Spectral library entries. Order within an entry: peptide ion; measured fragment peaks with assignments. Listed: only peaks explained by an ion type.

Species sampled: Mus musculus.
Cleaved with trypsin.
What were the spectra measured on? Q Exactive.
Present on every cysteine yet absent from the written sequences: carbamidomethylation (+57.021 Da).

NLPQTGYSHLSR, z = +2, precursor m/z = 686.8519
110.072	14	immonium H
136.075	6	immonium Y
175.119	18	y1
198.123	20	int PQ-CO
200.139	100	a2
226.118	64	int PQ
228.133	11	b2
262.151	14	y2
325.186	3	b3
327.166	13	int PQT
375.234	7	y3
451.726	7	y8-H2O^2
460.732	6	y8^2
512.293	13	y4
515.756	8	y9-H2O^2
516.250	17	y9-NH3^2
564.283	7	y10-H2O^2
573.287	27	y10^2
599.325	19	y5
762.386	7	y6
819.410	39	y7
920.456	73	y8
1031.490	14	y9-NH3
1048.516	21	y9
1145.568	60	y10
Probability correct: 0.99